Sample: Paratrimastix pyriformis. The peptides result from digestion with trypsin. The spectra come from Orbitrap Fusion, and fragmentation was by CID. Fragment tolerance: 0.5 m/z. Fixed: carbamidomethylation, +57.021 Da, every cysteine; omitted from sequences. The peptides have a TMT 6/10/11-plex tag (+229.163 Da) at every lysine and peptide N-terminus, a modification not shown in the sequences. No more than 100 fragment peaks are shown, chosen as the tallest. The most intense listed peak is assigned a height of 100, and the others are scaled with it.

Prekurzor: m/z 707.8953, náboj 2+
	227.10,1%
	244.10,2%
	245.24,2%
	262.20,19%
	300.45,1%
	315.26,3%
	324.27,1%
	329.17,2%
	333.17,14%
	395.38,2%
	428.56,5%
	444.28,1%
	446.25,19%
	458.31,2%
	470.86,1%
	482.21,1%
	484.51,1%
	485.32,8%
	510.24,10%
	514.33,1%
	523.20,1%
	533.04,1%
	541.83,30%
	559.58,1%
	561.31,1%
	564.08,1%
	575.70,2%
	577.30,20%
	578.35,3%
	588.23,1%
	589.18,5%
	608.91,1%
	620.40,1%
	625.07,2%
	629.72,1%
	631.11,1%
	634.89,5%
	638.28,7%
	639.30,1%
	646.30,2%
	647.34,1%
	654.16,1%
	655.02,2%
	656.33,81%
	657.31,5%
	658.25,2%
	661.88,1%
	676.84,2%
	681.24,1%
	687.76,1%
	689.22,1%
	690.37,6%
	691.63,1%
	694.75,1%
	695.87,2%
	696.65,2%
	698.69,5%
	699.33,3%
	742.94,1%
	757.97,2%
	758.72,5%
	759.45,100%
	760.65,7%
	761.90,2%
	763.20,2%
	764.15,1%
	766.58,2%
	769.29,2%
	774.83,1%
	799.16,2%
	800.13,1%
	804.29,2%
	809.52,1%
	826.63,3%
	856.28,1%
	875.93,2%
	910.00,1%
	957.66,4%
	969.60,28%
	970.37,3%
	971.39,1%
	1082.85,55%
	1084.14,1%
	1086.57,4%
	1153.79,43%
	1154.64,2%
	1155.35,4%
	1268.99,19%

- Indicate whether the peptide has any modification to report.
  No, none.

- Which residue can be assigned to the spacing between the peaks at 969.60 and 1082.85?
  The interval measures 113.25 and matches leucine or isoleucine (L/I), residue mass 113.08.

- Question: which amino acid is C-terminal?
  The residue is glutamine (Q).

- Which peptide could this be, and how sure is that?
  VEMGLPLLADQ
Probability: 0.99

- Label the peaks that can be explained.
  262.20 → y2
333.17 → y3
446.25 → y4
656.33 → y6
826.63 → y8
957.66 → y9
1086.57 → y10
329.17 → b1
589.18 → b3
646.30 → b4
759.45 → b5
969.60 → b7
1082.85 → b8
1153.79 → b9
1268.99 → b10
244.10 → y2-H2O
245.24 → y2-NH3
315.26 → y3-H2O
638.28 → y6-H2O
639.30 → y6-H2O isotope
647.34 → b4 isotope
657.31 → y6 isotope
1154.64 → b9 isotope

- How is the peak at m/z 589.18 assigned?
  The ion b3 gives the peak at m/z 589.18; it corresponds to the first 3 residues (VEM), charge 1+.

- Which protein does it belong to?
  Multi Antimicrobial Extrusion (PAPYR_9634, A0ABQ8U7V5), residues 541 to 551.